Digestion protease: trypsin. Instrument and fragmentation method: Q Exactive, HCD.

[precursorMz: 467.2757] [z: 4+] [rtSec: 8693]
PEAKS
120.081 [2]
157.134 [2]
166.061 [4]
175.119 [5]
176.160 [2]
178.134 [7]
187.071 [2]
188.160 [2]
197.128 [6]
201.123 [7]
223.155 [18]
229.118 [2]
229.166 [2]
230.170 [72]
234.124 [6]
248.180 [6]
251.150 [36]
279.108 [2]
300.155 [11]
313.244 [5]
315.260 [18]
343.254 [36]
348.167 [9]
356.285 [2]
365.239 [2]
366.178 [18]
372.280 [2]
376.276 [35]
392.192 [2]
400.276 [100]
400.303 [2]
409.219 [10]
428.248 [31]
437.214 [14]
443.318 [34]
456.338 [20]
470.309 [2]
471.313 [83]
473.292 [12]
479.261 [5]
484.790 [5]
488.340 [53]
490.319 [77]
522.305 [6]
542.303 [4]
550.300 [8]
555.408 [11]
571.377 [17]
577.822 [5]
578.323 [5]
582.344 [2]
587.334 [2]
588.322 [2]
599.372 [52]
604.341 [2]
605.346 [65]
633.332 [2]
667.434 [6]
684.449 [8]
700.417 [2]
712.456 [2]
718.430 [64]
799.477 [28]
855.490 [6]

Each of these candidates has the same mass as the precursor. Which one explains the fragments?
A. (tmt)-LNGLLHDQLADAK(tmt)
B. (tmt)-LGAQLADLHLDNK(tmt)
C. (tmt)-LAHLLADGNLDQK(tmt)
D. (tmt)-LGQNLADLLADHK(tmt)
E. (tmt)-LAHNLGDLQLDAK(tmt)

B, (tmt)-LGAQLADLHLDNK(tmt). The number of matched b and y ions is 2 for A, 14 for B, 2 for C, 3 for D and 2 for E.

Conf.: firm
Assignments: y1 at 376.276, y2 at 490.319, y3 at 605.346, y4 at 718.430, y5 at 855.490, y5(2+) at 428.248, y6(2+) at 484.790, y7(2+) at 542.303, y8(2+) at 577.822, b1 at 343.254, b2 at 400.276, b3 at 471.313, b4 at 599.372, b5 at 712.456, y2-NH3 at 473.292, y3-H2O at 587.334, y3-NH3 at 588.322, y4-H2O at 700.417, b4-NH3 at 582.344, a1 at 315.260, a2 at 372.280, a3 at 443.318, a4 at 571.377, int. AD at 187.071, int. DL-CO at 201.123, int. LH-CO at 223.155, int. DL at 229.118, int. LH at 251.150, int. LAD at 300.155, int. DLH at 366.178, int. ADLH at 437.214, int. DLHL at 479.261, cleaved tag at 230.170, y8(2+) M+1 at 578.323